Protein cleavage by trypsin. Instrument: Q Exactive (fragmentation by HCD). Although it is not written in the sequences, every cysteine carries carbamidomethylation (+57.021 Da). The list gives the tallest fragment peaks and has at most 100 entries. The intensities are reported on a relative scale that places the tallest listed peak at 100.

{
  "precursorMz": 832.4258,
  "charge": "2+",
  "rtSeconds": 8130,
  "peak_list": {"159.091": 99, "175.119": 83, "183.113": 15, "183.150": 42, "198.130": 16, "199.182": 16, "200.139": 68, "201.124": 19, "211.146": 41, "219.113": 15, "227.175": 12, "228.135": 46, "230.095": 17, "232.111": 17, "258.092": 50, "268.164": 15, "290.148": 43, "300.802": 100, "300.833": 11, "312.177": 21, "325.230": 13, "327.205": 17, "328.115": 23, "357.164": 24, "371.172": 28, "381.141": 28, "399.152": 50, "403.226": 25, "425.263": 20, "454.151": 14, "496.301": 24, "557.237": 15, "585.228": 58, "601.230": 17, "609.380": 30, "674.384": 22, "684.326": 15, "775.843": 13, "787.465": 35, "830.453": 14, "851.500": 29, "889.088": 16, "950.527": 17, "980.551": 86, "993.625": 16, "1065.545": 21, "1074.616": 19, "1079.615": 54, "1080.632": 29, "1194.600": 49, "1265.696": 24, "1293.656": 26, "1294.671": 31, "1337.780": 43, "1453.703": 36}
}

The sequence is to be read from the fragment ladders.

From precursor m/z 832.4258 and charge 2+, the neutral mass comes to 1662.837 Da.

y ions, from the C-terminus, starting at water plus a proton (19.018):
y1 175.119: +156.101 = R
y2 312.177: +137.058 = H
y3 425.263: +113.086 = L/I
y4 496.301: +71.038 = A
y5 609.380: +113.079 = L/I
y7 851.500: +242.120 = a gap that fits E + L/I, or K + N, or N + Q (order open)
y8 980.551: +129.051 = E
y9 1079.615: +99.064 = V
y10 1265.696: +186.081 = W
Step from the final y ion to the whole peptide (MH+): 398.15 = a gap, left open

b series (read from the N-terminus; start 1.007, a proton):
b(n) 328.115: +327.108 = a gap, left open
b(n) 399.152: +71.037 = A
b(n) 585.228: +186.076 = W

Combined: <327.108>AWVE<242.120>LALHR. These steps give only the mass of each gap. Mass does not tell L from I, so L stands for either.

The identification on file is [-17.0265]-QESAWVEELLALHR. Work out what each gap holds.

327.108 Da is [-17.0265]-QES, whose residues add up to 327.107.
242.120 Da is EL, whose residues add up to 242.127.
Whole peptide: calculated 1662.837 Da, measured 1662.837.

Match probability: 99%
Fragment assignments: W immonium at 159.091 | y1 at 175.119 | y2 at 312.177 | b3 at 328.115 | b4-H2O at 381.141 | b4 at 399.152 | y3 at 425.263 | y4 at 496.301 | a5 at 557.237 | b5 at 585.228 | y5 at 609.380 | y7 at 851.500 | y8 at 980.551 | y9 at 1079.615 | y10 at 1265.696